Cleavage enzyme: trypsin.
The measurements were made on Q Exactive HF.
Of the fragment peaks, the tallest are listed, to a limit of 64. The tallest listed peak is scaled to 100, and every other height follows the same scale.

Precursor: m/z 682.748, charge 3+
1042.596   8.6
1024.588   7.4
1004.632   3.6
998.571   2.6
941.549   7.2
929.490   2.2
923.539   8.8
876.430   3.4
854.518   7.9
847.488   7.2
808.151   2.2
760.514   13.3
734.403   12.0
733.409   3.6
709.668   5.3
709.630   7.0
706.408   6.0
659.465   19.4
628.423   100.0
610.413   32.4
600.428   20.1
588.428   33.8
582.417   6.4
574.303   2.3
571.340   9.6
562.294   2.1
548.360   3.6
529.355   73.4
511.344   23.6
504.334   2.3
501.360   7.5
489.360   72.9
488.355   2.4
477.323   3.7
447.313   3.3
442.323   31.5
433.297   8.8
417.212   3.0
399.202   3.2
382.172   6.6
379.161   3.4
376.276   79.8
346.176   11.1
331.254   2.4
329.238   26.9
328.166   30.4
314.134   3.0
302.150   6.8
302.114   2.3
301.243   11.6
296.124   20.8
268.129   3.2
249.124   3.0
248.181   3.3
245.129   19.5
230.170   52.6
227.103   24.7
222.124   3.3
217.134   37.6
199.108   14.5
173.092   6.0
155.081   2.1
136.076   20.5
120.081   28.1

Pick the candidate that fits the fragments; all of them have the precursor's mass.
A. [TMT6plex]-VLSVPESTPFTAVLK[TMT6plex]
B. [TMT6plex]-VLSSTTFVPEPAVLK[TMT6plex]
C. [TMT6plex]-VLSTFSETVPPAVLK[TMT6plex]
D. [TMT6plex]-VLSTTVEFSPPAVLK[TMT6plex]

The answer is A. For the b and y ions, the match counts are 13 for A, 7 for B, 7 for C and 7 for D.

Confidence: confident, 99%
Ion assignments:
376.28	y1
489.36	y2
588.43	y3
659.47	y4
760.51	y5
1004.63	y7
329.24	b1
442.32	b2
529.36	b3
628.42	b4
854.52	b6
941.55	b7
1042.60	b8
511.34	b3-H2O
610.41	b4-H2O
923.54	b7-H2O
1024.59	b8-H2O
301.24	a1
501.36	a3
600.43	a4
155.08	TA-H2O internal
173.09	TA internal
199.11	TP internal
217.13	PF-CO internal
227.10	PE internal
245.13	PF internal
249.12	FT internal
296.12	PES-H2O internal
314.13	PES internal
328.17	TPF-H2O internal
346.18	TPF internal
417.21	PFTA internal
120.08	imm F
230.17	intact tag